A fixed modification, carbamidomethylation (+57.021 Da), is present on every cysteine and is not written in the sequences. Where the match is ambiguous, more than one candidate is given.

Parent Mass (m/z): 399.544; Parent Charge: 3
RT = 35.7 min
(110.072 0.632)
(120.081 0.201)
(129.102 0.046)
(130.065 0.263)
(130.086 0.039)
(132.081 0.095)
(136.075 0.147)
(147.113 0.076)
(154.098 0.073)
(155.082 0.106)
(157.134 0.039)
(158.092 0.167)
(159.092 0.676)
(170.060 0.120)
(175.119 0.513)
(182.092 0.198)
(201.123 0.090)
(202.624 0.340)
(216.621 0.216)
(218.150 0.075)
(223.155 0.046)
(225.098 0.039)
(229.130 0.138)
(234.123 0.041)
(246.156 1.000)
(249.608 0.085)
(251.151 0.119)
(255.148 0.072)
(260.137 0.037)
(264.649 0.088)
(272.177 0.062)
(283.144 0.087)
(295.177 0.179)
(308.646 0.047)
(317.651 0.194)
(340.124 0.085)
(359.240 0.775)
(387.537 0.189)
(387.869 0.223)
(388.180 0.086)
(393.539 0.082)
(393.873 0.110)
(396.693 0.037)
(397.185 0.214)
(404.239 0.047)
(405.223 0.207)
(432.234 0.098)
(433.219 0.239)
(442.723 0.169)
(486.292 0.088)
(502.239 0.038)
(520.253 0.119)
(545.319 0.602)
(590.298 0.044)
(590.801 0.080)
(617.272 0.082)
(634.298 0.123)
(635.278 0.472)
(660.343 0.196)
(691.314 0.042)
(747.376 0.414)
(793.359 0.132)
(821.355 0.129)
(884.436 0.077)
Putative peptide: QALHSDWLAR
Assignment confidence: 0.99
Elemental formula: C53H81N17O15; Calculated mass: 1195.6098 Da; Matched intensity: 69%; Source protein: N(4)-(beta-N-acetylglucosaminyl)-L-asparaginase (AGA, P20933); Organism: Homo sapiens; Observed mass: 1195.610 Da; Order taken from the database: Q1-L3
Fragment annotation: 246.156 y2+, 359.240 y3+, 159.092 immonium W, 110.072 immonium H, 545.319 y4+, 175.119 y1+, 635.278 b6-NH3+, 747.376 y6+, 433.219 b4-NH3+, 216.621 b4-H2O++, 182.092 b2-H2O+, 660.343 y5+, 317.651 b6-H2O++, 295.177 b3-H2O+, 442.723 y7++, 158.092 y1-NH3+, 229.130 y2-NH3+, 821.355 b7-NH3+, 634.298 b6-H2O+, 251.151 internal LH, 520.253 b5-NH3+, 393.873 prec-H2O+++ 13C, 432.234 b4-H2O+, 264.649 y4-NH3++, 340.124 internal HSD, 393.539 prec-H2O+++, 884.436 y7+, 223.155 internal LH-CO, 225.098 internal HS, 260.137 b5-H2O++

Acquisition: Source species: Homo sapiens. Peptides were fragmented with HCD.